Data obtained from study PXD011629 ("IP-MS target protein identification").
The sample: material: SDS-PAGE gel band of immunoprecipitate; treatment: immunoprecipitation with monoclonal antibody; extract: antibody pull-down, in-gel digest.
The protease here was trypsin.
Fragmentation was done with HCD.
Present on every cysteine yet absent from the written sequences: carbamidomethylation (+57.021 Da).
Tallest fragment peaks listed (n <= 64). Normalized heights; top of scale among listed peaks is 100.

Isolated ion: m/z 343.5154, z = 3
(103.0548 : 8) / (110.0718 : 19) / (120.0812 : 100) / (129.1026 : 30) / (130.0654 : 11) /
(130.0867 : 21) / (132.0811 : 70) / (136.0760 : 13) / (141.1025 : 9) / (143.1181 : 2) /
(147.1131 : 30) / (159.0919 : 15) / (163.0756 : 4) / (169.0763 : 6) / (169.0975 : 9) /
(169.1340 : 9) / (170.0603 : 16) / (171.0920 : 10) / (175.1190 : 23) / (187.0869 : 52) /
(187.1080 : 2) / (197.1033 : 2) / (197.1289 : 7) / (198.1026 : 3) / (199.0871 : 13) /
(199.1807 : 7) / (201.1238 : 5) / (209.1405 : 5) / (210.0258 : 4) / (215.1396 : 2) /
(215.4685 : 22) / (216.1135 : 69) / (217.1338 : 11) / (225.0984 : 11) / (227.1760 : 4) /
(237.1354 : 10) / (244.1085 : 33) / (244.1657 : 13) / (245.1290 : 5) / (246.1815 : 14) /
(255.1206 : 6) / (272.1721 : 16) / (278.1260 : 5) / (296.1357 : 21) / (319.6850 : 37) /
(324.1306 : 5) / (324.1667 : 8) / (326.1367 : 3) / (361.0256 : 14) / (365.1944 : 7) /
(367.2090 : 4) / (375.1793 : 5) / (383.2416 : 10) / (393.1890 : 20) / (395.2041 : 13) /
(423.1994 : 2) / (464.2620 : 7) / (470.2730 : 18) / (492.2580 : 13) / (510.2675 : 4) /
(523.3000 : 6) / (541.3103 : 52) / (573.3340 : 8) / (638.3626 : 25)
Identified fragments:
147.1131	y1
246.1815	y2
383.2416	y3
470.2730	y4
541.3103	y5
638.3626	y6
319.6850	y6²⁺
244.1085	b2
129.1026	y1-H2O
130.0867	y1-NH3
523.3000	y5-H2O
216.1135	a2
141.1025	internal PA-CO
169.0975	internal PA
197.1033	internal SH-CO
209.1405	internal HV-CO
217.1338	internal FP-CO
225.0984	internal SH
237.1354	internal HV
245.1290	internal FP
278.1260	internal ASH-H2O
296.1357	internal ASH
324.1667	internal SHV
393.1890	internal PASH
395.2041	internal ASHV
492.2580	internal PASHV
110.0718	H immonium
120.0812	F immonium
159.0919	W immonium
Proposed peptides:
1) GWFPASHVK (prob. 99%)
Chemical formula: C50H69N13O11; Precursor error: +0.4 ppm; Share of listed intensity explained: 62%; Bond coverage: 7 of 8